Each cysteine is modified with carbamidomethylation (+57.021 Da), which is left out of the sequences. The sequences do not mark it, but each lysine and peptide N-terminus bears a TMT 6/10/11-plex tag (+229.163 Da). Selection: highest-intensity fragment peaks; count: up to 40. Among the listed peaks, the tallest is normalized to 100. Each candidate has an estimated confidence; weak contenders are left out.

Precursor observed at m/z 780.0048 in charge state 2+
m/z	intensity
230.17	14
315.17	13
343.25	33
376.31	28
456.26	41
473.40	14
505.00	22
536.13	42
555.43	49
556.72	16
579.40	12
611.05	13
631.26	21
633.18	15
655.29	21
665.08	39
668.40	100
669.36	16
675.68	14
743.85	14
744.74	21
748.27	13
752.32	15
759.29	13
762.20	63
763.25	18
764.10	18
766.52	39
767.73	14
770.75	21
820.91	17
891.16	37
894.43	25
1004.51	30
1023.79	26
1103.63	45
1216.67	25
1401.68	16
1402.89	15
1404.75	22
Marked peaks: [(376.31, "y1+ +K"), (536.13, "y2+ +C"), (665.08, "y3+ +E"), (891.16, "y5+ +LL"), (1004.51, "y6+ +L"), (1103.63, "y7+ +V"), (1216.67, "y8+ +I"), (343.25, "b1+ +L"), (456.26, "b2+ +I"), (555.43, "b3+ +V"), (668.40, "b4+ +L"), (894.43, "b6+ +LL"), (1023.79, "b7+ +E"), (315.17, "a1+"), (770.75, "p-H2O++"), (669.36, "b4+ iso1")]
Top candidate: LIVLLLECK (high)
Modifications: only the fixed ones | Matched intensity: 55% | Cleavages seen: 7 of 8 | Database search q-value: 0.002 | Protein match: Mitotic checkpoint serine/threonine-protein kinase BUB1 (BUB1, O43683) | Location: 1073-1081 | Species: Homo sapiens | Neutral mass: 1557.995 Da

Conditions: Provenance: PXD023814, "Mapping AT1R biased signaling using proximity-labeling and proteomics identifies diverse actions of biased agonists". The sample originates from Homo sapiens. Sample details: material: cells (streptavidin-enriched proximity-labeled proteins); genotype: doxycycline-inducible AT1R-APEX overexpression; extract: biotin-streptavidin enrichment; method: TMT multiplexed labeling, Orbitrap. The proteins had been digested by trypsin. Spectra were acquired by CID fragmentation. Low-resolution MS/MS; allow 0.5 m/z on fragment masses.